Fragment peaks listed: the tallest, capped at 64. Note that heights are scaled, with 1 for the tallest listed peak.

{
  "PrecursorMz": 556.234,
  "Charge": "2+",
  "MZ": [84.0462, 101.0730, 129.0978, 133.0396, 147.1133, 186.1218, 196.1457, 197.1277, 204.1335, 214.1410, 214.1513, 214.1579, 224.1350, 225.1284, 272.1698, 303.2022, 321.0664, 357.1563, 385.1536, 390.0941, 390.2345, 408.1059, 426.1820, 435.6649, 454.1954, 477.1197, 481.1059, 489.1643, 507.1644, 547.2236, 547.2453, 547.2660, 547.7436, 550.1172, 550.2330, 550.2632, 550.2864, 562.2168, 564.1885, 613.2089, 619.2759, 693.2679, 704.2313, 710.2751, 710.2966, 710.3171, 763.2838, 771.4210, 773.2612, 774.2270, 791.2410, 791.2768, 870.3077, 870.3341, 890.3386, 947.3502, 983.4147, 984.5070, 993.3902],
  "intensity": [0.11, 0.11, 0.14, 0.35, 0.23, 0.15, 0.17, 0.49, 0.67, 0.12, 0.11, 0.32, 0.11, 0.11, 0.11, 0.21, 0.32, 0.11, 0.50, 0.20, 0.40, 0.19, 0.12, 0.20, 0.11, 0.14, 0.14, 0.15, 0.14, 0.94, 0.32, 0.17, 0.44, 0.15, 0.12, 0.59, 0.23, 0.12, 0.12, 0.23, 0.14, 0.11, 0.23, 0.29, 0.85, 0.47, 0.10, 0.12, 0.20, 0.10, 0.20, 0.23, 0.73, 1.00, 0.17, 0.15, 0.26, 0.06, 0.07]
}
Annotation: 147.1133 (y1 +K), 204.1335 (y2 +G), 303.2022 (y3 +V), 390.2345 (y4 +S), 550.2632 (y5 +C(cam)), 710.2966 (y6 +C(cam)), 870.3341 (y7 +C(cam)), 435.6649 (y7++), 983.4147 (y8 +L), 562.2168 (b4), 186.1218 (y2-H2O), 693.2679 (y6-NH3), 224.1350 (b2-H2O), 385.1536 (b3-NH3), 704.2313 (b5-H2O), 791.2768 (b6-H2O), 890.3386 (b7-H2O), 947.3502 (b8-H2O), 214.1579 (a2), 547.2236 (p-H2O++), 321.0664 (int(C(cam)C(cam)))
Top candidate: QLC(cam)C(cam)C(cam)SVGK
Confidence in the match: secure
Elemental formula: C42H74N14O15S3 | Calculated monoisotopic mass: 1110.4620 Da | Intensity explained: 51% | Order not shown by the fragments: none

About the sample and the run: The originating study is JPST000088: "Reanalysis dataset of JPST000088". The material is from Homo sapiens. Raw data were re-searched with three search engines and a combined score under target-decoy FDR control. Runs are repeated analyses of the same fibroblast line, with no experimental groups. Protease: trypsin. Source instrument: TripleTOF 5600.